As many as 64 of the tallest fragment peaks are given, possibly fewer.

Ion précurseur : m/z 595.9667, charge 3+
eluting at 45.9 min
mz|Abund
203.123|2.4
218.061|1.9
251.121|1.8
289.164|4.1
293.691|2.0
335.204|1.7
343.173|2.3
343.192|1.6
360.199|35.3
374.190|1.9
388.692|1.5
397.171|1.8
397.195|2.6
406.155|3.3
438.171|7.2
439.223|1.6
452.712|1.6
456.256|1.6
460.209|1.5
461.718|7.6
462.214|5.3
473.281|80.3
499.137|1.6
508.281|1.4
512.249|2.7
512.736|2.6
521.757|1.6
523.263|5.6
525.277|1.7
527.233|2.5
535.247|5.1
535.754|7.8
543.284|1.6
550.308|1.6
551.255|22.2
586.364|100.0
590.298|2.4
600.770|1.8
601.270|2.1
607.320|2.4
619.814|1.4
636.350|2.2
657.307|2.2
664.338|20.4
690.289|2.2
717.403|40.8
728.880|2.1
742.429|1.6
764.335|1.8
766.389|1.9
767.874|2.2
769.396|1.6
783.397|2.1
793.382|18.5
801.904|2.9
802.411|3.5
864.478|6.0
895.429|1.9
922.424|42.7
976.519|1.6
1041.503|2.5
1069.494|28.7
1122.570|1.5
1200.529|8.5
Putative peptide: DANHLIEEFMLLANR
Probability correct: 99%
Modifications: none | Calculated mass: 1784.8880 Da | Precursor mass error: -5.4 ppm | Matched intensity: 85% | Bonds covered: 10 of 14 | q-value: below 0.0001 | Observed mass: 1784.878 Da | Order taken from the database: D1-H4, N14-R15
Peak annotations:
  289.164 y2
  293.691 y5++
  343.173 y3-NH3
  360.199 y3
  397.195 b7++
  438.171 b4
  452.712 b8-H2O++
  456.256 y4-NH3
  461.718 b8++
  473.281 y4
  523.263 a5
  535.247 b9++
  551.255 b5
  586.364 y5
  590.298 precursor-NH3+++
  600.770 b10++
  601.270 b10++ 13C
  657.307 b11++
  664.338 b6
  717.403 y6
  793.382 b7
  864.478 y7
  922.424 b8
  1041.503 a9
  1069.494 b9
  1122.570 y9
  1200.529 b10

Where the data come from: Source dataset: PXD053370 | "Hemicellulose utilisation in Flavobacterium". Sample organism: Flavobacterium sp. F52. Conditions of this sample: strain: DSM2064 (UW101); material: whole cells; medium: minimal A medium with glucose. Peptides were produced with trypsin as the protease. Run on Orbitrap Fusion.